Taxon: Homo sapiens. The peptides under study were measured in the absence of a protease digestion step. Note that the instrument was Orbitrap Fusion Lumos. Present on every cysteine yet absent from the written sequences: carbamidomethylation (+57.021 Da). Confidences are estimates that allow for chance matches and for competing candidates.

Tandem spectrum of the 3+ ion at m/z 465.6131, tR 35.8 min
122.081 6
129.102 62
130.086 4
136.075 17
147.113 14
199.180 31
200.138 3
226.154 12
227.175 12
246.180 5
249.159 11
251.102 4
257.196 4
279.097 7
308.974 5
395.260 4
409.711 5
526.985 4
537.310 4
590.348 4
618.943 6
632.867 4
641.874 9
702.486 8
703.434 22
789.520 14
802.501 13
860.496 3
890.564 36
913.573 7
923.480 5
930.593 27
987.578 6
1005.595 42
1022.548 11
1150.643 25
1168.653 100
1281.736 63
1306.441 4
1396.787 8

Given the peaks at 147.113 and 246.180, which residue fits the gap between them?
Peak-to-peak difference 99.067; matches valine (V), residue mass 99.068.

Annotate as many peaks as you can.
147.113 y1+, 246.180 y2+, 702.486 y6+, 789.520 y7+, 395.260 y7++, 890.564 y8+, 1005.595 y9+, 1168.653 y10+, 1281.736 y11+, 227.175 b2+, 129.102 y1-H2O+, 130.086 y1-NH3+, 987.578 y9-H2O+, 1150.643 y10-H2O+, 199.180 a2+, 251.102 internal-YD-CO, 257.196 internal-KK, 279.097 internal-YD, 136.075 Y immonium

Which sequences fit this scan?
- ILYDTSSKKLVK 99%

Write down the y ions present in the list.
y1, y2, y6, y7, y8, y9, y10 and y11.

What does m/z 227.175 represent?
For m/z 227.175, the assignment is b2+: the first 2 residues (IL), charge 1+.

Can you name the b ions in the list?
b2.